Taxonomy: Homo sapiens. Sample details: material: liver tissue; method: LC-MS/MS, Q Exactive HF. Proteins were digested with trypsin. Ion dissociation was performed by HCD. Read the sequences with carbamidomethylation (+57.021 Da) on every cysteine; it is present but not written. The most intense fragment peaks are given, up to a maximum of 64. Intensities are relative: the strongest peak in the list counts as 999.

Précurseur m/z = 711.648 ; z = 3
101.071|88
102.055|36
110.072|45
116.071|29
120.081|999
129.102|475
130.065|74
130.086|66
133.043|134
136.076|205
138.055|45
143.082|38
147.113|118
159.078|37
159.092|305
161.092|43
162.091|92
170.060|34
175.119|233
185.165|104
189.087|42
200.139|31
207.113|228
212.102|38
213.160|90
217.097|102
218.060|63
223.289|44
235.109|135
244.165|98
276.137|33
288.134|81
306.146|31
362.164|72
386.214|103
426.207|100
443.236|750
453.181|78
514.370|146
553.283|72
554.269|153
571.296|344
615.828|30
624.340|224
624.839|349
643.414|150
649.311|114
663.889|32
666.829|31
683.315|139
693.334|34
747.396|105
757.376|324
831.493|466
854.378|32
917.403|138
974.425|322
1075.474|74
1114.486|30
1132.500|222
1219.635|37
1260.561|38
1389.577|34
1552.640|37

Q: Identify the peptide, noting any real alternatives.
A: FSAM(ox)KYEQGTGCWQGPNR (confident, 99%)

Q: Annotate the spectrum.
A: imm. Q at 101.071, imm. E at 102.055, imm. F at 120.081, imm. C(cam) at 133.043, imm. Y at 136.076, internal-SA at 159.078, imm. W at 159.092, y(1) at 175.119, a(2) at 207.113, internal-PN at 212.102, b(2)-18 at 217.097, internal-GC at 218.060, b(2) at 235.109, internal-M(ox)K at 276.137, b(3)-18 at 288.134, b(3) at 306.146, y(3) at 386.214, y(4)-17 at 426.207, y(4) at 443.236, b(4) at 453.181, y(5)-17 at 554.269, y(5) at 571.296, y(6) at 757.376, y(7) at 917.403, y(8) at 974.425, y(9) at 1075.474, y(10)-18 at 1114.486, y(10) at 1132.500, y(11) at 1260.561, y(13) at 1552.640